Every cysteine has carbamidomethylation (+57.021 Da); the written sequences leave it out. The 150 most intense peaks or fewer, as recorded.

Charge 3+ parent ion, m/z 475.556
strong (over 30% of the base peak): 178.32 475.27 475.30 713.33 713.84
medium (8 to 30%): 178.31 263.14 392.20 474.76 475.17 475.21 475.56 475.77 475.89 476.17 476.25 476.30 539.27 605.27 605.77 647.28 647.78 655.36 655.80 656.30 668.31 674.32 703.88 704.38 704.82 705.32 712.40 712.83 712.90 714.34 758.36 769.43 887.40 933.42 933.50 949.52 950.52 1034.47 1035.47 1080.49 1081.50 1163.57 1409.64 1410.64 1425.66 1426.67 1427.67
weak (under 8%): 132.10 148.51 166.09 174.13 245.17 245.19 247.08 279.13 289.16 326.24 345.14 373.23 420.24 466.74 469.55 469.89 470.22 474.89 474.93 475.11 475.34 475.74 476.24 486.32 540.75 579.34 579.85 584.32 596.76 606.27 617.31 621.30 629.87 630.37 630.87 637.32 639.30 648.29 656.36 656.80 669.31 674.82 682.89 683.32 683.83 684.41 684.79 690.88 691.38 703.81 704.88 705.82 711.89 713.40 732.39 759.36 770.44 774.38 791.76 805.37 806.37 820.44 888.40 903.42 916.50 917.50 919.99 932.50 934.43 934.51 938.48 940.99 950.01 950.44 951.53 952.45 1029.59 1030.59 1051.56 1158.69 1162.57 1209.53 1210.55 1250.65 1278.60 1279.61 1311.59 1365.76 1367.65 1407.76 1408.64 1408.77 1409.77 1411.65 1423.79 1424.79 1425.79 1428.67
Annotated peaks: 132.10 y1, 637.32 y5, 774.38 y6, 903.42 y7, 621.30 z5, 758.36 z6, 887.40 z7, 1034.47 z8, 1162.57 z9, 639.30 z10^2, 247.08 b2, 596.76 b9^2, 647.28 b10^2, 392.20 c3, 539.27 c4, 668.31 c5, 805.37 c6, 933.42 c7, 1080.49 c8, 540.75 c8^2, 1209.53 c9, 605.27 c9^2, 655.80 c10^2, 1035.47 z8+1, 1163.57 z9+1, 1278.60 z10+1, 469.55 precursor-18^3, 475.56 precursor^3, 712.83 precursor^2, 469.89 precursor-18^3 M+1, 470.22 precursor-18^3 M+2, 475.89 precursor^3 M+1, 605.77 c9^2 M+1, 606.27 c9^2 M+2, 647.78 b10^2 M+1, 648.29 b10^2 M+2, 656.30 c10^2 M+1, 656.80 c10^2 M+2, 669.31 c5 M+1, 759.36 z6 M+1, 806.37 c6 M+1, 888.40 z7 M+1, 934.43 c7 M+1, 1081.50 c8 M+1, 1279.61 z10+1 M+1
Best match: MDKFEHQFETL
P(correct): 99%
Modified residues: none | Elemental formula: C64H93N15O20S | Matched intensity: 28% | Bonds covered: 10 of 10 | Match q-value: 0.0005 | Protein: Charged multivesicular body protein 1b (CHMP1B, Q7LBR1) | Position in protein: 115-125 | Taxon: Homo sapiens | Observed mass: 1423.646 Da | Residues the ladder does not order: none

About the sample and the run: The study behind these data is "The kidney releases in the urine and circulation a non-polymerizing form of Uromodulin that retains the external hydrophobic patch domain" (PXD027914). Origin (species): Homo sapiens. The digesting enzyme was chymotrypsin. Which fragmentation method? EThcD.